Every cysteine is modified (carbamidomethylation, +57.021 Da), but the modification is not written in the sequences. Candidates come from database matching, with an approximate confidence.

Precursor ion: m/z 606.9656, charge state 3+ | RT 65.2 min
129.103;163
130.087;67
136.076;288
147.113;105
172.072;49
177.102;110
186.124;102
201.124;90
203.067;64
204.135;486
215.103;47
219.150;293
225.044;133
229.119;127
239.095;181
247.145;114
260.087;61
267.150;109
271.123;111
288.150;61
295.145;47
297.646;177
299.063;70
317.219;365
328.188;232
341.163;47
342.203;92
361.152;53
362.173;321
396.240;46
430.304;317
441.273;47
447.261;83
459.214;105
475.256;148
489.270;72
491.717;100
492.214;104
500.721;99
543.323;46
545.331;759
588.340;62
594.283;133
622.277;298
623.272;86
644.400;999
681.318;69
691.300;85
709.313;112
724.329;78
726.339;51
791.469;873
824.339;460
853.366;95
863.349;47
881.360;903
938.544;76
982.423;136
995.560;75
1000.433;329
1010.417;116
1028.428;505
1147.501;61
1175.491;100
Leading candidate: MRNGYSDGFFVDLLGK (99%)
Mods: none
Molecular formula: C82H123N21O24S
Error: -1.1 ppm
Backbone bonds with an ion: 13 of 15
Neutral mass: 1817.875 Da
Assignments:
129.103 → y1-H2O
130.087 → y1-NH3
136.076 → imm. Y
147.113 → y1
172.072 → int(NG)
186.124 → y2-H2O
201.124 → int(DL-CO)
203.067 → int(SD)
204.135 → y2
215.103 → int(VD)
219.150 → int(FV-CO)
229.119 → int(DL)
247.145 → int(FV)
260.087 → int(SDG)
267.150 → int(FF-CO)
271.123 → b2-NH3
288.150 → b2
295.145 → int(FF)
317.219 → y3
328.188 → int(VDL)
342.203 → int(DLL)
362.173 → int(FVD)
396.240 → y7²⁺
430.304 → y4
441.273 → int(VDLL)
459.214 → b4
475.256 → int(FVDL)
545.331 → y5
594.283 → a5
622.277 → b5
644.400 → y6
681.318 → a6
691.300 → b6-H2O
709.313 → b6
791.469 → y7
824.339 → b7
853.366 → a8
863.349 → b8-H2O
881.360 → b8
938.544 → y8
995.560 → y9
1000.433 → a9
1010.417 → b9-H2O
1028.428 → b9
1147.501 → a10
1175.491 → b10

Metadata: Apoplastic fluid or o-chlorophenol-extracted culture medium proteins (or gel pieces) reduced with TCEP, alkylated, Lys-C/trypsin digested, C18 desalted; flagellin digests extracted without trypsin. Nano-LC C18, Q Exactive DDA, HCD top10. Experimental condition: organism: Arabidopsis thaliana; strain: Columbia; material: submerged culture medium; genotype: wild type; medium: B5 liquid medium with 1% sucrose; extract: Lys-C/trypsin digest. The peptides come from proteins digested with trypsin. Instrument: Q Exactive; fragmentation: HCD.